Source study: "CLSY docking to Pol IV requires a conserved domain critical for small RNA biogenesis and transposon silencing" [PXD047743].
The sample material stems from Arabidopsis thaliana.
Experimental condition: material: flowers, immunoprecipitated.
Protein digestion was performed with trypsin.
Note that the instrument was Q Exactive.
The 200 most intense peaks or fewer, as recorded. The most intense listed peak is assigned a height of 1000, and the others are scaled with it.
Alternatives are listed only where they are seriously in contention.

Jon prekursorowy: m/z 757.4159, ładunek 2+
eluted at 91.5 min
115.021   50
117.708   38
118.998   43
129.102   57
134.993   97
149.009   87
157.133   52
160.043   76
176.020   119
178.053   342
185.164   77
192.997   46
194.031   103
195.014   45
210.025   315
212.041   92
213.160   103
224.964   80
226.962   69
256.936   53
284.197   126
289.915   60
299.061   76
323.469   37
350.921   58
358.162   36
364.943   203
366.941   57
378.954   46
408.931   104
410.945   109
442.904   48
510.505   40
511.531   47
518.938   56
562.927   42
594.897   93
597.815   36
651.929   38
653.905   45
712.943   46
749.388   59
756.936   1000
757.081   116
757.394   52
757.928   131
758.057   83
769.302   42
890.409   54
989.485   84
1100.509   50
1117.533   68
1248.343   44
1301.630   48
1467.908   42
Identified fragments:
y8	890.409
y9	989.485
y10	1117.533
b2	213.160
b3	284.197
y1-H2O	129.102
y10-NH3	1100.509
a2	185.164
Plausible peptides:
#1 LVAIQVNDLQTGDK 90%
Modified residues: none
Theoretical neutral mass: 1512.8148 Da
Mass error: +1.6 ppm
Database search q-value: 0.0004
Neutral mass: 1512.817 Da